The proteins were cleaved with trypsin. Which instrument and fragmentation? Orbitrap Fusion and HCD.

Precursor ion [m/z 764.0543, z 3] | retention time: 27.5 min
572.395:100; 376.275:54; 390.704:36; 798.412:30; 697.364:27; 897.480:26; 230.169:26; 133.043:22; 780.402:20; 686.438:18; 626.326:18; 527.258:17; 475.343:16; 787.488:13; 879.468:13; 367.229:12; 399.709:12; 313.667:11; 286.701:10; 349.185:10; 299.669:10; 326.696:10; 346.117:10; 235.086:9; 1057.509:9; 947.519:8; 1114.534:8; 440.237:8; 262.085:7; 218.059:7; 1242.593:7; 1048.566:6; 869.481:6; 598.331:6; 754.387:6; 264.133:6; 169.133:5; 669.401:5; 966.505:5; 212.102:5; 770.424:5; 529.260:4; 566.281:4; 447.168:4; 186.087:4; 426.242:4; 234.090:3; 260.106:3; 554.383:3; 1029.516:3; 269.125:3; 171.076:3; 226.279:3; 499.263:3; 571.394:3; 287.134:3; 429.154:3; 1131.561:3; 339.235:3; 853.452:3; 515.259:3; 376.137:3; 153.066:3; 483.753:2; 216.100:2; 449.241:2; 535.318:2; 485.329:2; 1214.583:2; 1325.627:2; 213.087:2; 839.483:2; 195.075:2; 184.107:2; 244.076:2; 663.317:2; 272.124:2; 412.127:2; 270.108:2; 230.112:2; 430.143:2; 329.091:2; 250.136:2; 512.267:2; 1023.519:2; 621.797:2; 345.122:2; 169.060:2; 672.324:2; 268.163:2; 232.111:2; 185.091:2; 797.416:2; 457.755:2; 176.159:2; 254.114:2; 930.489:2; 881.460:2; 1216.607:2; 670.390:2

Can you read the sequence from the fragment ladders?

Given a precursor m/z of 764.0543 and a charge of 3+, the neutral mass equals 2289.141 Da.

From the C-terminus, the y series, with water plus one proton (19.018) as its origin:
y1 376.275: +357.257 = K(+229.16)
y2 475.343: +99.068 = V
y3 572.395: +97.052 = P
y4 686.438: +114.043 = N
y5 787.488: +101.050 = T
y6 947.519: +160.031 = C(+57.02)
y7 1048.566: +101.047 = T
What remains between the final y ion and the whole peptide (MH+)? 1241.58 = unidentified residues

The b-ion series, read from the N-terminus, with a start of 1.007 (one proton):
b1 367.229: +366.222 = H with the terminal +229.16
b2 527.258: +160.029 = C(+57.02)
b3 626.326: +99.068 = V
b4 697.364: +71.038 = A
b5 798.412: +101.048 = T
b6 897.480: +99.068 = V
b7 1057.509: +160.029 = C(+57.02)
b8 1114.534: +57.025 = G
b9 1242.593: +128.059 = Q

The matched peptide reads (+229.16)-HC(+57.02)VATVC(+57.02)GQTC(+57.02)TNPVK(+229.16) and has a calculated mass of 2289.143 Da.

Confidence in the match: secure
Fragment ions: [(133.043, "C(cam) immonium"), (184.107, "int(NP-28)"), (186.087, "int(GQ)"), (212.102, "int(NP)"), (216.100, "int(TN)"), (218.059, "int(C(+57.02)G)"), (230.112, "int(QT)"), (230.169, "cleaved tag"), (232.111, "int(C(+57.02)V-28)"), (234.090, "int(TC(+57.02)-28)"), (244.076, "int(TC(+57.02)-18)"), (260.106, "int(C(+57.02)V)"), (262.085, "int(TC(+57.02))"), (264.133, "b(2)^2"), (269.125, "int(GQT-18)"), (286.701, "y(3)^2"), (287.134, "int(GQT)"), (313.667, "b(3)^2"), (339.235, "a(1)"), (346.117, "int(C(+57.02)GQ)"), (349.185, "b(4)^2"), (367.229, "b(1)"), (376.275, "y(1)"), (390.704, "b(5)-18^2"), (399.709, "b(5)^2"), (440.237, "b(6)-18^2"), (447.168, "int(C(+57.02)GQT)"), (449.241, "b(6)^2"), (475.343, "y(2)"), (499.263, "a(2)"), (527.258, "b(2)"), (529.260, "b(7)^2"), (554.383, "y(3)-18"), (572.395, "y(3)"), (598.331, "a(3)"), (621.797, "b(9)^2"), (626.326, "b(3)"), (663.317, "b(10)-18^2"), (672.324, "b(10)^2"), (686.438, "y(4)"), (697.364, "b(4)"), (780.402, "b(5)-18"), (787.488, "y(5)"), (798.412, "b(5)"), (869.481, "a(6)"), (879.468, "b(6)-18"), (897.480, "b(6)"), (930.489, "y(6)-17"), (947.519, "y(6)"), (1029.516, "a(7)"), (1048.566, "y(7)"), (1057.509, "b(7)"), (1114.534, "b(8)"), (1216.607, "y(9)-17"), (1242.593, "b(9)"), (1325.627, "b(10)-18")]